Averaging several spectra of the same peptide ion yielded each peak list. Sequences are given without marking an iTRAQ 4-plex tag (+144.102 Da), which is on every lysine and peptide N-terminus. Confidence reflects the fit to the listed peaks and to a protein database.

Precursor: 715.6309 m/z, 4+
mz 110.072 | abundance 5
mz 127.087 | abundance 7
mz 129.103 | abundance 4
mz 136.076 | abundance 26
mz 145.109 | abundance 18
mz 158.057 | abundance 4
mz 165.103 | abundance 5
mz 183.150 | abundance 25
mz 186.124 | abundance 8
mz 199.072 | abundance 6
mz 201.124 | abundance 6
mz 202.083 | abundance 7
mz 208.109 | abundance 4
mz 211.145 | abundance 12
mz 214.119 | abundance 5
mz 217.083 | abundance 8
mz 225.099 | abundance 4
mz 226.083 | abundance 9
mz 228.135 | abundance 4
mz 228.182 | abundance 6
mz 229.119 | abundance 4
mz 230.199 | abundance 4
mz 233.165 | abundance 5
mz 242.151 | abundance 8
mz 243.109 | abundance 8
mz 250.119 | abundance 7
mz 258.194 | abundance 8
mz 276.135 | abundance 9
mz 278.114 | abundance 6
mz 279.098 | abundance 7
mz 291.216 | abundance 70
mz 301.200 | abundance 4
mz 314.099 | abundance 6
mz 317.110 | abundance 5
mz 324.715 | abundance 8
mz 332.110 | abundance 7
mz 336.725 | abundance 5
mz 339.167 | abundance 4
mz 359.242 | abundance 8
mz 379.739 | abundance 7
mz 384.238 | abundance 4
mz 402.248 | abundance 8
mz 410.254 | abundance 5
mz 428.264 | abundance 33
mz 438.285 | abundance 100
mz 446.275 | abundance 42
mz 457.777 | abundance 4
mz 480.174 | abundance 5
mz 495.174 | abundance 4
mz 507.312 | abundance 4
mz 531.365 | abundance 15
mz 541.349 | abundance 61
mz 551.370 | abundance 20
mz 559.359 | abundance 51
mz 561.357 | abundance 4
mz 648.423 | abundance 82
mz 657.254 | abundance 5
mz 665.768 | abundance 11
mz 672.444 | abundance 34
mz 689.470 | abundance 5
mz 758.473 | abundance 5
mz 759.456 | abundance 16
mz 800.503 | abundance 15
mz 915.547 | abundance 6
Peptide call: ITSILQNVDSNYDTDLFQPIFK (good)
Modifications: only the fixed ones
Matched intensity: 85%
Cleavages seen: 10 of 21
Order taken from the database: N7-Q18
Labelled peaks: y2 = 438.285, y4 = 648.423, y1 = 291.216, b4-H2O = 541.349, b4 = 559.359, b3 = 446.275, b5 = 672.444, b3-H2O = 428.264, immonium Y = 136.076, internal PI-CO = 183.150, y3 = 551.370, cleaved tag = 145.109, y5-NH3 = 759.456, b6 = 800.503, a4 = 531.365, internal PI = 211.145, internal FQ = 276.135, b1 = 258.194, internal QN = 243.109, b2 = 359.242, internal NV-CO = 186.124, internal LQ = 242.151, y4^2 = 324.715, internal DT = 217.083, internal DTD = 332.110, internal YD = 279.098, internal SN = 202.083, internal NY-CO = 250.119, internal DTD-H2O = 314.099, internal SI = 201.124, internal DT-H2O = 199.072, internal NY = 278.114, internal NV = 214.119, internal DSN = 317.110, internal DSNY = 480.174, a1 = 230.199, internal DL = 229.119, internal YDTD = 495.174

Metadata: The biological material was derived from Plasmodium falciparum. Fragmentation = HCD.